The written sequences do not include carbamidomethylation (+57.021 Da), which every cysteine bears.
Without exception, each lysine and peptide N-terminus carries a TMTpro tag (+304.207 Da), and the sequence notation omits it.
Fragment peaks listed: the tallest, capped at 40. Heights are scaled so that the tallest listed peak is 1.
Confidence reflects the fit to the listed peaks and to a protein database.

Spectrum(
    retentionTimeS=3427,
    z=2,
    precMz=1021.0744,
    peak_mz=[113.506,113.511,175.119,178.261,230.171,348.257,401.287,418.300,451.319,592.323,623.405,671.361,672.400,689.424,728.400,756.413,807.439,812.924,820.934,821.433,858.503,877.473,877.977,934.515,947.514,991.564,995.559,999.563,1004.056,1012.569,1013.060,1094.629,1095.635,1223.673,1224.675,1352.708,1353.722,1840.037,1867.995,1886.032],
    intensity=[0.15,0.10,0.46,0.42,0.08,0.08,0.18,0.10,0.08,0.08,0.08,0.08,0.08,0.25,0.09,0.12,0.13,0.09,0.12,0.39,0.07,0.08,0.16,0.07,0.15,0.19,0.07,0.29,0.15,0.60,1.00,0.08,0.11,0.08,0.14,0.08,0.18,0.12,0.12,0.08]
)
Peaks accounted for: p-NH3²⁺ = 1012.569 | y1 = 175.119 | b3 = 689.424 | y3 = 401.287 | b13²⁺ isotope = 877.977 | b5 = 947.514 | b11²⁺ = 756.413 | b12²⁺ = 820.934 | y10 isotope = 1095.635 | b1 = 418.300 | b9²⁺ = 671.361 | b3-NH3 = 672.400 | y10 = 1094.629 | b13²⁺ = 877.473 | y12 = 1352.708 | y11 = 1223.673 | b7²⁺ = 592.323 | y9 = 995.559 | y8 = 858.503
ID: LRDEEVHTGLGELLR
Match probability: 0.99
Chemical formula: C82[13C]7H150N24[15N]2O28
Precursor error: +2.6 ppm
Bond coverage: 11 of 14
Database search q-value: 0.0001
Taxon: Mus musculus

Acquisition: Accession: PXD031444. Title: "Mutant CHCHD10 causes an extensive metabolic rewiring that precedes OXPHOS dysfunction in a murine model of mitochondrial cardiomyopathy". The sample analysed here came from Mus musculus. Conditions of this sample: material: heart. Proteins were digested with trypsin. MS instrument: Orbitrap Fusion Lumos | fragmentation: HCD.